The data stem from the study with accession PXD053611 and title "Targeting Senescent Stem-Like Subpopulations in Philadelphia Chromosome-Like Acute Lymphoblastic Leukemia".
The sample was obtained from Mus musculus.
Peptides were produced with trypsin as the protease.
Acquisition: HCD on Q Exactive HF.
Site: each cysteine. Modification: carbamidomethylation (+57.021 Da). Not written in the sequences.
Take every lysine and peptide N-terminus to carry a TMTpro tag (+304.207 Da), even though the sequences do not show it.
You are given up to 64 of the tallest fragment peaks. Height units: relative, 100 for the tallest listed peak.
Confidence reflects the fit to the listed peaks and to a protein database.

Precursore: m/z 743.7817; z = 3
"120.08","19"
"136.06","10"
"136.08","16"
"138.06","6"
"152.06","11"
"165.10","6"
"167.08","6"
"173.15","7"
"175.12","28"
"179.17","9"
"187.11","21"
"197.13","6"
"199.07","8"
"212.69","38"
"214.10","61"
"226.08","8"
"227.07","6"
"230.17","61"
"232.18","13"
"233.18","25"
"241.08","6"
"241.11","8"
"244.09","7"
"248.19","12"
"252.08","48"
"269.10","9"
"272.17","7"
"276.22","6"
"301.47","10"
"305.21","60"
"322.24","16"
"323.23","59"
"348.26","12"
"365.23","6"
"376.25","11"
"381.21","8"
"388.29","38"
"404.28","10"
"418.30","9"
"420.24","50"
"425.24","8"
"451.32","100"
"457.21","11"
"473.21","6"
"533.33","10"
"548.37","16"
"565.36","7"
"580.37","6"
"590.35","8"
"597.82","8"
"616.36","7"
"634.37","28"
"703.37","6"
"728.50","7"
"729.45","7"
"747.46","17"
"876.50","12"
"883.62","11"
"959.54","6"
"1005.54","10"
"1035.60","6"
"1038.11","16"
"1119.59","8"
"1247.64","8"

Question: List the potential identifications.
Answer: DLTLEENQVKK
Reliability: 99%

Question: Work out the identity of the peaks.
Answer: [(451.32, "y1"), (883.62, "y2"), (420.24, "b1"), (533.33, "b2"), (634.37, "b3"), (747.46, "b4"), (876.50, "b5"), (1005.54, "b6"), (1119.59, "b7"), (1247.64, "b8"), (616.36, "b3-H2O"), (729.45, "b4-H2O"), (305.21, "whole tag")]

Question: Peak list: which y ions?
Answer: y1 and y2.

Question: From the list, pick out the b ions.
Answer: b1, b2, b3, b4, b5, b6, b7 and b8.

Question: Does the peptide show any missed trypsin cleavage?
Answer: 1 missed: after K10.

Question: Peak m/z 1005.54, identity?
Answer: m/z 1005.54 is due to b6, that is, the first 6 residues (DLTLEE), charge 1+.